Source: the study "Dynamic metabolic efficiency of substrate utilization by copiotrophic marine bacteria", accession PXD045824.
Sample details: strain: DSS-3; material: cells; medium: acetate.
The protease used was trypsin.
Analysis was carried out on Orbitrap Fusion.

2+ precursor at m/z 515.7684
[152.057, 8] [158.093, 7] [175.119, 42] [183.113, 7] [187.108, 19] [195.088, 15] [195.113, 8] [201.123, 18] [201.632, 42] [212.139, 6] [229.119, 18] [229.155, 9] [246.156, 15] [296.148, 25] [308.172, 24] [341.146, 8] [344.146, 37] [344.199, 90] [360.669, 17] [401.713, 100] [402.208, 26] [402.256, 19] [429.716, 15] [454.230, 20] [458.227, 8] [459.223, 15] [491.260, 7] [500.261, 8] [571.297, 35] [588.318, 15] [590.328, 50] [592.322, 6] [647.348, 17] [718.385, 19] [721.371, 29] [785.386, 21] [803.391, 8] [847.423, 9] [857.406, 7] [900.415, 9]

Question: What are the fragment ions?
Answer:
* 158.093 = y1-NH3
* 175.119 = y1
* 201.123 = a2
* 229.119 = b2
* 246.156 = y2
* 344.146 = b3
* 344.199 = y6 2+
* 401.713 = y7 2+
* 402.256 = y3
* 459.223 = y8 2+
* 500.261 = y4-NH3
* 571.297 = y5-NH3
* 588.318 = y5
* 785.386 = b7
* 900.415 = y8-NH3

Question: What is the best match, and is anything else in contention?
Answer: LDDVADRAR, 99%